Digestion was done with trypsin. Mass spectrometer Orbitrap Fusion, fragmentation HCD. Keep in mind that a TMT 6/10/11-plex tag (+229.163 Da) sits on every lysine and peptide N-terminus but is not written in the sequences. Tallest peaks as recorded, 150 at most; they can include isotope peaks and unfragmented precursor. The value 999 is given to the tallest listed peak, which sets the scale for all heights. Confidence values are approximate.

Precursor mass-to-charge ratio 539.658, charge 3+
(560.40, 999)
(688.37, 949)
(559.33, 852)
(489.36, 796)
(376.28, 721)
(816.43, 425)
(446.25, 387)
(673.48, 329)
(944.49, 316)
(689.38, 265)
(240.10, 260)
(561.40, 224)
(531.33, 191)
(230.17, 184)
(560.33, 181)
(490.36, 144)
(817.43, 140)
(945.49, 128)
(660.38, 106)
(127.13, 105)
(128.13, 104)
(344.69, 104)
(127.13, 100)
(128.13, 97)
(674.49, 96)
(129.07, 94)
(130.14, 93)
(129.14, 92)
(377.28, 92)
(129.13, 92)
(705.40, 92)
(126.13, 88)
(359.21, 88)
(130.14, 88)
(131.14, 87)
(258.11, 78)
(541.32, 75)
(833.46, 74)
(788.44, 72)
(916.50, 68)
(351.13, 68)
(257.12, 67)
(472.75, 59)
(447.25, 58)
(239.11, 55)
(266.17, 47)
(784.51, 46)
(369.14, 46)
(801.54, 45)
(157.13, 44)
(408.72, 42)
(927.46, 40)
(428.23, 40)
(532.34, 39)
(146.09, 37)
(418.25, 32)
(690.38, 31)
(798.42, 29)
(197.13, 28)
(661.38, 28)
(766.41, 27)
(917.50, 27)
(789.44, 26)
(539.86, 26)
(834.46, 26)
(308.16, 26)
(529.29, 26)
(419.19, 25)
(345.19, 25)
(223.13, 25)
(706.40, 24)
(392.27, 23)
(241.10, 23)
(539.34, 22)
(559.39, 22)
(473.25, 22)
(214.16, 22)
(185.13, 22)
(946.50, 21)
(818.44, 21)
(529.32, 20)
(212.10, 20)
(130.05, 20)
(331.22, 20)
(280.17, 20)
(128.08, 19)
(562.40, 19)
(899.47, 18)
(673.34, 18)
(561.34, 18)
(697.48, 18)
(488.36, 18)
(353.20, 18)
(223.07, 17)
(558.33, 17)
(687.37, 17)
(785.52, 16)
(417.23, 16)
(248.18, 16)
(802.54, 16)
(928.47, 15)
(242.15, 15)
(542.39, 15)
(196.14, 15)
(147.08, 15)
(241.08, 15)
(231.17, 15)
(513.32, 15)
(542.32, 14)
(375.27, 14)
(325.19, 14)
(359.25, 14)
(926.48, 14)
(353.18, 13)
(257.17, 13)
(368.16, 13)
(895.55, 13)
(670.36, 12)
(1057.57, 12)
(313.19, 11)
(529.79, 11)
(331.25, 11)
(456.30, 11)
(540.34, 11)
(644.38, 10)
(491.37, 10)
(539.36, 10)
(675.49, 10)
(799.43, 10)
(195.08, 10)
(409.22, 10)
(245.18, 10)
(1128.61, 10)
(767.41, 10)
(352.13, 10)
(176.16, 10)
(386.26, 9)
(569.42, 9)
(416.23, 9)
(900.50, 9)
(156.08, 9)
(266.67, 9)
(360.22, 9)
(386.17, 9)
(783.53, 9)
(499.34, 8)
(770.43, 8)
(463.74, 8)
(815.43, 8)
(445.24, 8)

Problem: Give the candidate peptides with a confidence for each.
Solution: ESIEQQLALK [near certain, 99%]

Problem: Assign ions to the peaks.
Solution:
tag reporter: 126.13
tag reporter: 127.13
tag reporter: 127.13
tag reporter: 128.13
tag reporter: 128.13
tag reporter: 129.13
tag reporter: 129.14
tag reporter: 130.14
tag reporter: 130.14
tag reporter: 131.14
internal-LA-CO: 157.13
internal-LA: 185.13
internal-QL-CO: 214.16
tag ion: 230.17
tag ion isotope: 231.17
internal-EQ-H2O: 240.10
internal-EQ-H2O isotope: 241.10
internal-QL: 242.15
y2++: 245.18
internal-QQ: 257.12
internal-EQ: 258.11
internal-QLA: 313.19
a1: 331.22
b1: 359.21
y1-NH3: 359.25
b1 isotope: 360.22
internal-EQQ-H2O: 368.16
y1: 376.28
y1 isotope: 377.28
internal-EQQ: 386.17
a2: 418.25
b2-H2O: 428.23
b2: 446.25
b2 isotope: 447.25
y2: 489.36
y2 isotope: 490.36
y2 2nd isotope: 491.37
a3: 531.33
a3 isotope: 532.34
b3-H2O: 541.32
b3-H2O isotope: 542.32
y3-H2O: 542.39
b3: 559.33
b3 isotope: 560.33
y3: 560.40
b3 2nd isotope: 561.34
y3 isotope: 561.40
y3 2nd isotope: 562.40
a4: 660.38
a4 isotope: 661.38
b4-H2O: 670.36
y4: 673.48
y4 isotope: 674.49
y4 2nd isotope: 675.49
b4: 688.37
b4 isotope: 689.38
b4 2nd isotope: 690.38
y5-NH3: 784.51
y5-NH3 isotope: 785.52
a5: 788.44
a5 isotope: 789.44
b5-H2O: 798.42
b5-H2O isotope: 799.43
y5: 801.54
y5 isotope: 802.54
b5: 816.43
b5 isotope: 817.43
b5 2nd isotope: 818.44
a6: 916.50
a6 isotope: 917.50
b6-H2O: 926.48
b6-NH3: 927.46
b6-NH3 isotope: 928.47
b6: 944.49
b6 isotope: 945.49
b6 2nd isotope: 946.50
b7: 1057.57
b8: 1128.61

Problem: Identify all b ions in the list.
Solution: b1, b2, b3, b4, b5, b6, b7 and b8.